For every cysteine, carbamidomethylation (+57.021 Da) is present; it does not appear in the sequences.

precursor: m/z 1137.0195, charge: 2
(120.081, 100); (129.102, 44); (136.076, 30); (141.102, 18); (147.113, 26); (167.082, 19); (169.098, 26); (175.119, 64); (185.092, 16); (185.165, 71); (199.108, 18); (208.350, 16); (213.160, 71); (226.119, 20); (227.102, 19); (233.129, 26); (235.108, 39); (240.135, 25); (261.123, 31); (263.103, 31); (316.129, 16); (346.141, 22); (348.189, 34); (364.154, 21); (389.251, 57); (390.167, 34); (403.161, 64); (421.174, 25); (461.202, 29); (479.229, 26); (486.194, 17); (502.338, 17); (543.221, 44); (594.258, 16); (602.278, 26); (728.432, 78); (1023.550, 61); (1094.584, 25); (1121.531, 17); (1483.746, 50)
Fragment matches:
mz,ion
120.08,imm(F)
136.08,imm(Y)
141.10,AP-CO internal
169.10,AP internal
175.12,y1
199.11,PE-CO internal
227.10,PE internal
233.13,PY-CO internal
235.11,a2
261.12,PY internal
263.10,b2
346.14,b3-H2O
364.15,b3
389.25,y3
390.17,PYE internal
403.16,b4-H2O
421.17,b4
461.20,APYE internal
502.34,y4
728.43,y6
1023.55,y9-H3PO4
1094.58,y10-H3PO4
1121.53,y9
1483.75,y13-H3PO4
Proposed peptide: DFTGISAPYEAPES[Phospho]PEITIR 99%
Theoretical neutral mass: 2272.0301 Da; Intensity explained: 65%; Residues whose order the peaks leave open: D1-F2, I5-A11, P12-S14, P15-E16, T18-I19

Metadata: Sample source (organism): Neurospora crassa. The sample: strain: FGSC 2489; genotype: wild type; medium: Vogel's salts, pre-grown on 2% sucrose; treatment: D-glucose; dose: 2 mM; time: 2 minute; extract: IMAC phosphopeptide enrichment. Instrument | Q Exactive.